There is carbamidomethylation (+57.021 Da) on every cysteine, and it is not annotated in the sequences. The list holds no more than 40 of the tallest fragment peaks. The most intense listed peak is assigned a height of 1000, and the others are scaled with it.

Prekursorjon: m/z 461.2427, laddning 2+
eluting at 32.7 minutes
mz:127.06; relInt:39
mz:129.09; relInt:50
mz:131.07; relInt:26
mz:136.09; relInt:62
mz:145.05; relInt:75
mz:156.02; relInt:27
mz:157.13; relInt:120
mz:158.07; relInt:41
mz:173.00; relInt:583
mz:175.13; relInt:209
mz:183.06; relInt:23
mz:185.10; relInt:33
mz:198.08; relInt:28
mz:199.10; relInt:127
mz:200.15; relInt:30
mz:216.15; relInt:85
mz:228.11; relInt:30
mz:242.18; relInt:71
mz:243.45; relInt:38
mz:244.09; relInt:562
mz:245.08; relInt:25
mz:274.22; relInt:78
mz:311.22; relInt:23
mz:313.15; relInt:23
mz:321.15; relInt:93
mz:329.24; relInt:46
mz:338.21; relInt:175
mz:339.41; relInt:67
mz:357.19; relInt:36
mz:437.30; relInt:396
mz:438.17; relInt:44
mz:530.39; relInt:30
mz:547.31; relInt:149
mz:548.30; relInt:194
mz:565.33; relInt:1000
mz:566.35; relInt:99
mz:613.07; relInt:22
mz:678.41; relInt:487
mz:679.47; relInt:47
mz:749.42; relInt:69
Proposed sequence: DGAIQVYR
P(correct): 0.99
Modified residues: none | Formula: C40H64N12O13 | Error: -0.8 ppm | Bonds covered: 6 of 7 | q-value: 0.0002
Annotated peaks: 565.33 (y4) | 173.00 (b2) | 244.09 (b3) | 678.41 (y5) | 437.30 (y3) | 175.13 (y1) | 548.30 (y4-17) | 338.21 (y2) | 547.31 (y4-18) | 157.13 (y1-18) | 321.15 (y2-17) | 216.15 (a3) | 145.05 (a2) | 749.42 (y6) | 136.09 (imm. Y) | 679.47 (y5 M+1) | 329.24 (a4) | 438.17 (y3 M+1) | 357.19 (b4)

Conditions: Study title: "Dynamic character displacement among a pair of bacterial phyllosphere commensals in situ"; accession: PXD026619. Organisms in this study: Rhizobium sp. Leaf68 and Sphingomonas sp. Leaf257. The sample was digested using trypsin. Acquired on Orbitrap Fusion with HCD. Low-resolution MS/MS; allow 0.5 m/z on fragment masses.